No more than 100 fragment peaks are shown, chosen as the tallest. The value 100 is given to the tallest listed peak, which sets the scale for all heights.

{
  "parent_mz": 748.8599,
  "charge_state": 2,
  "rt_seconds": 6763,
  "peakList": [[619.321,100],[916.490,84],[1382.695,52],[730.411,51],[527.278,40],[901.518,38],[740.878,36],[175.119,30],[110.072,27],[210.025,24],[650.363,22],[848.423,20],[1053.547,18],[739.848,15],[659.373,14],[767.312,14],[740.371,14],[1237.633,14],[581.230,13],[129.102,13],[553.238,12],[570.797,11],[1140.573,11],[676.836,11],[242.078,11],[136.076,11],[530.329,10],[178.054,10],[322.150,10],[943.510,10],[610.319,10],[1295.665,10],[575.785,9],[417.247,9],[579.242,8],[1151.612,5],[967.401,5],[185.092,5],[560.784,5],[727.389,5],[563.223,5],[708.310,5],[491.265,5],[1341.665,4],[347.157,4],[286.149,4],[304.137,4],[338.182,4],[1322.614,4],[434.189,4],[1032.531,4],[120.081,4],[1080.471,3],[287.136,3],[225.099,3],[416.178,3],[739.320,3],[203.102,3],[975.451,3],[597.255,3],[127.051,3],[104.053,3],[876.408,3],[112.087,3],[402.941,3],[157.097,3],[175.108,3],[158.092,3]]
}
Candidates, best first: {"GSDPSHWAELLER": 0.99}
Modifications: none
Theoretical neutral mass: 1495.7056 Da
Error: -0.2 ppm
Bond coverage: 10 of 12
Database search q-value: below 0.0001
From protein: Pyochelin synthetase PchF (pchF, Q9HWG4)
Organism: Pseudomonas aeruginosa
Observed mass: 1495.705 Da
Identified fragments: H immonium = 110.072 | R-NH3 immonium = 112.087 | b2-H2O = 127.051 | internal PS-CO = 157.097 | y1-NH3 = 158.092 | y1 = 175.119 | internal PS = 185.092 | internal SH = 225.099 | b3-H2O = 242.078 | y2-H2O = 286.149 | y2-NH3 = 287.136 | internal PSH = 322.150 | y3 = 417.247 | y8(2+) = 527.278 | y4 = 530.329 | a6 = 553.238 | b6-H2O = 563.223 | y9(2+) = 570.797 | b6 = 581.230 | y10-H2O(2+) = 610.319 | y10(2+) = 619.321 | y5 = 659.373 | y11(2+) = 676.836 | internal PSHWAE = 708.310 | y6 = 730.411 | a7 = 739.320 | prec-H2O(2+) = 739.848 | b7 = 767.312 | y7 = 916.490 | b9 = 967.401 | y8 = 1053.547 | b10 = 1080.471 | y9 = 1140.573 | y10 = 1237.633 | b12 = 1322.614

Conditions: Organism of origin: Pseudomonas aeruginosa PAO1. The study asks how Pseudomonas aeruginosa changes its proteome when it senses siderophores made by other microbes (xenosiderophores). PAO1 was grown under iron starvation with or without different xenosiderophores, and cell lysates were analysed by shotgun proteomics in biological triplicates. Conditions of this sample: strain: PAO1; material: cell lysate; medium: iron-starvation medium. The proteins underwent trypsin digestion. Run on Q Exactive.